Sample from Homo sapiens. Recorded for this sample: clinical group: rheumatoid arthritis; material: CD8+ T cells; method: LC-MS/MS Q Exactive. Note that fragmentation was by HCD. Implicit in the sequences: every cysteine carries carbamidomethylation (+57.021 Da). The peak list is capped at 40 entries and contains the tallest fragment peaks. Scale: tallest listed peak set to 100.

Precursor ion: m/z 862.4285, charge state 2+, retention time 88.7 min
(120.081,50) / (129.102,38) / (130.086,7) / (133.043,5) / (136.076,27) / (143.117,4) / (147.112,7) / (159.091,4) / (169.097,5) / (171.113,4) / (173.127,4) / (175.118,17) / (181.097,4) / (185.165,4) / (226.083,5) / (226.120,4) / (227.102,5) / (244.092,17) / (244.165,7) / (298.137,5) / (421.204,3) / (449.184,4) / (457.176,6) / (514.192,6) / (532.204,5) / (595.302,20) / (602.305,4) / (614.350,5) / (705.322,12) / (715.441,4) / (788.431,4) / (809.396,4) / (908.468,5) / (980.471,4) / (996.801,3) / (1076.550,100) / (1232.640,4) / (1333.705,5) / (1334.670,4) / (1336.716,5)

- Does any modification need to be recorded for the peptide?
  No reportable modification.

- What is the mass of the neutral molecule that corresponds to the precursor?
  Taking the proton mass 1.00728 off the m/z and then multiplying by 2 gives 1722.842 Da.

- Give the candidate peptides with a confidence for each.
  QDFTGVPAVVDFAAMR (confident)

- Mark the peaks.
  120.081 -> imm F, 143.117 -> internal-AV-CO, 169.097 -> internal-PA, 171.113 -> internal-AV, 175.118 -> y1, 226.083 -> b2-H2O, 244.092 -> b2, 532.204 -> b5-NH3, 595.302 -> y5, 809.396 -> y7, 908.468 -> y8, 1076.550 -> y10, 1232.640 -> y12, 1333.705 -> y13

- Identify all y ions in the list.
  y1, y5, y7, y8, y10, y12 and y13.